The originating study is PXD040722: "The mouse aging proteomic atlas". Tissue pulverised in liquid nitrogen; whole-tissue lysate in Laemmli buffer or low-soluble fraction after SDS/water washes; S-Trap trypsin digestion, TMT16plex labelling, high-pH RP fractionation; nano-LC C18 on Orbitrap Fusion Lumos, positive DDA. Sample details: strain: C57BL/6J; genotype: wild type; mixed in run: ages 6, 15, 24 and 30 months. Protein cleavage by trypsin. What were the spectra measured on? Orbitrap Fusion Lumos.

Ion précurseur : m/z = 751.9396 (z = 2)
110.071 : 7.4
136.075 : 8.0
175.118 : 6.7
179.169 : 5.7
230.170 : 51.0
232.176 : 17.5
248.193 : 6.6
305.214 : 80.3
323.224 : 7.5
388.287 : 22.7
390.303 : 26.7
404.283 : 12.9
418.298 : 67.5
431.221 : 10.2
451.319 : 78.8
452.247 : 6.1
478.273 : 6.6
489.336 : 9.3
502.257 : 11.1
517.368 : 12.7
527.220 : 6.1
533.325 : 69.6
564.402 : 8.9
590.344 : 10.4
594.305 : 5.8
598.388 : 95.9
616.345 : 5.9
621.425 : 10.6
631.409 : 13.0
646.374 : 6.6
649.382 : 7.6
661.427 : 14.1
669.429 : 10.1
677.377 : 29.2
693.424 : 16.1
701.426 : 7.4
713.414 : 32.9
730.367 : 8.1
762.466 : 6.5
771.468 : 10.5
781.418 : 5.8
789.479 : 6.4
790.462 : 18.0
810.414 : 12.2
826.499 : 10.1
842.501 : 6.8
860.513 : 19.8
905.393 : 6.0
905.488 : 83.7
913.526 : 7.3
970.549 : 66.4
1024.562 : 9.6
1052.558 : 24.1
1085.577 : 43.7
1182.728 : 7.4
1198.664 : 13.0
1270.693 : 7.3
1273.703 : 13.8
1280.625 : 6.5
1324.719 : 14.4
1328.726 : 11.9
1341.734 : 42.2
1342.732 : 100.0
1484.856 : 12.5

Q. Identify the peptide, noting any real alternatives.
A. (+304.21)-IDGSLDFK(+304.21), 99%

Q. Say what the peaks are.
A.
* 305.214 = intact tag
* 390.303 = a1
* 418.298 = b1
* 451.319 = y1
* 533.325 = b2
* 590.344 = b3
* 598.388 = y2
* 649.382 = a4
* 677.377 = b4
* 713.414 = y3
* 762.466 = a5
* 790.462 = b5
* 826.499 = y4
* 905.488 = b6
* 913.526 = y5
* 970.549 = y6
* 1024.562 = a7
* 1052.558 = b7
* 1085.577 = y7